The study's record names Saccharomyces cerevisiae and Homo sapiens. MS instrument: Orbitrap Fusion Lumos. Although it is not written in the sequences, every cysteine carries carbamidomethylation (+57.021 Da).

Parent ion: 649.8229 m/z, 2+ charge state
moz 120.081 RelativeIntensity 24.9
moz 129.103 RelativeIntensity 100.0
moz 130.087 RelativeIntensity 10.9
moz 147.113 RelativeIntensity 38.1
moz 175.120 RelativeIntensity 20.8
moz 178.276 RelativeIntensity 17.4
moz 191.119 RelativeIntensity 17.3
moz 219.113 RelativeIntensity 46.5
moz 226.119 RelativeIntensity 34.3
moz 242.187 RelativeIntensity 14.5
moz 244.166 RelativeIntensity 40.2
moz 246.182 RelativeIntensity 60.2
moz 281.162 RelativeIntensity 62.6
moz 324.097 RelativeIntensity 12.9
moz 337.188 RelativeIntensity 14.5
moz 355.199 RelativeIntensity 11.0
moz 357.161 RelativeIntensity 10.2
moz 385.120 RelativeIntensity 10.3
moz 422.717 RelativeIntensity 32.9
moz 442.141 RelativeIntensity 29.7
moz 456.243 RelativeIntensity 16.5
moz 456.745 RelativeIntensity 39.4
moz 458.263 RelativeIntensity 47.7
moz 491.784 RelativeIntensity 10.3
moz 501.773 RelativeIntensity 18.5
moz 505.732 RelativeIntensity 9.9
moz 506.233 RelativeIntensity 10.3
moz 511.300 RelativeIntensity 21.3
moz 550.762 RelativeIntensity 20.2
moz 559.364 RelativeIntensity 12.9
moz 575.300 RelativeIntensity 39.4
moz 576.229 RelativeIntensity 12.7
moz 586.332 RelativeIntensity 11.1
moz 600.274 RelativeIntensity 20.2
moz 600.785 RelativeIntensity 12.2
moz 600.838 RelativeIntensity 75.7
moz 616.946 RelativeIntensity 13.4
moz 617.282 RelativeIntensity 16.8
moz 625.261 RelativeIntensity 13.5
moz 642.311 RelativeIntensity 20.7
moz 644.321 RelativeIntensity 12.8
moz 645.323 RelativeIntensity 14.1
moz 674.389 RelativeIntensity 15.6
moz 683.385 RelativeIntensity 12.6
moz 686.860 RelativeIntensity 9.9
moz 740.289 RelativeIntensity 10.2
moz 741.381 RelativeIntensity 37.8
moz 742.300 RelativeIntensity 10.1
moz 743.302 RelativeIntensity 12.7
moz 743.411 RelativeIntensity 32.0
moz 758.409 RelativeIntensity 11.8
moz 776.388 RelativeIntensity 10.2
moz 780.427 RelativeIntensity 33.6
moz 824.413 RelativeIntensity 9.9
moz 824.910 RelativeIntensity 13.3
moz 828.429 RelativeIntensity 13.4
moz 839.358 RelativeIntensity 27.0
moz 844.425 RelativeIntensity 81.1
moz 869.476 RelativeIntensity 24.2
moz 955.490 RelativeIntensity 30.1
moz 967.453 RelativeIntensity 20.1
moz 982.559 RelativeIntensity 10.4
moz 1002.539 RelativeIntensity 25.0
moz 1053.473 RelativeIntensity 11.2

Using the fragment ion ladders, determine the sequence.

Precursor at m/z 649.8229 and 2+, hence neutral mass 1297.631 Da.

y-ion series, C-terminus onward, starting at 19.018 (water plus a proton):
y1 147.113: +128.095 = K
y2 246.182: +99.069 = V
y4 458.263: +212.081 = possibly D + P (order not shown)
y5 625.261: +166.998 = S(+79.97)
y6 740.289: +115.028 = D
y7 839.358: +99.069 = V
y8 967.453: +128.095 = K
Mass difference, last y ion to MH+: 331.19 = a gap, not read here

b series, read from the N-terminus, beginning at a proton (1.007):
b2 219.113: +218.106 = possibly A + F (order not shown)
b? 559.364: +340.251 = a gap, not read here
b? 674.389: +115.025 = D
b? 1053.473: +379.084 = a gap, not read here
The last b ion falls 227.15 short of MH+ minus water, which corresponds to possibly A + R, or K + V (order not shown)

The complement of y 967.453 lies 113.08 from b 219.113: L/I

Putting the steps together: [218.106 Da]LKVDS[+79.9663][212.081 Da]VK. This is not a full sequence. L = Leu or Ile.

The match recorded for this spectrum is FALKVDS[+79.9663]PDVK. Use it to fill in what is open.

218.106: FA, 218.106 by calculation
212.081: PD, 212.080 by calculation
The peptide's calculated mass is 1297.632 Da.

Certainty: firm
Peak identities: 147.113 y1, 246.182 y2, 458.263 y4, 625.261 y5, 740.289 y6, 839.358 y7, 967.453 y8, 219.113 b2, 559.364 b5, 674.389 b6, 1053.473 b9, 129.103 y1-H2O, 130.087 y1-NH3, 642.311 y6-H3PO4, 741.381 y7-H3PO4, 869.476 y8-H3PO4, 982.559 y9-H3PO4, 491.784 y9-H3PO4++, 743.411 b7-H3PO4, 955.490 b9-H3PO4, 191.119 a2, 600.838 prec-H3PO4++, 120.081 imm F